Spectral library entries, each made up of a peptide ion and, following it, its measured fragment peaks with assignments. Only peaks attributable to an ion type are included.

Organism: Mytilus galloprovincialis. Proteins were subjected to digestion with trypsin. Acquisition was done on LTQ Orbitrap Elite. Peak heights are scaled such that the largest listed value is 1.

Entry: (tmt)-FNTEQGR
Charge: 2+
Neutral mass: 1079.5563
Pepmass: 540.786
{230.170, 1.00} <tag ion>
{175.119, 0.42} <y1>
{1080.564, 0.30} <p>
{491.282, 0.29} <b2>
{592.329, 0.26} <b3>
{158.092, 0.23} <y1-NH3>
{721.372, 0.23} <b4>
{360.199, 0.23} <y3>
{377.239, 0.21} <b1>
{120.081, 0.19} <Imm-F>
{564.334, 0.18} <a3>
{704.332, 0.17} <y6>
{693.378, 0.17} <a4>
{232.141, 0.12} <y2>
{349.244, 0.12} <a1>
{102.055, 0.11} <Imm-E>
{215.114, 0.11} <y2-NH3>
{343.173, 0.10} <y3-NH3>
{112.087, 0.09} <Imm-R-NH3>
{590.289, 0.08} <y5>
END
ID confidence: 0.99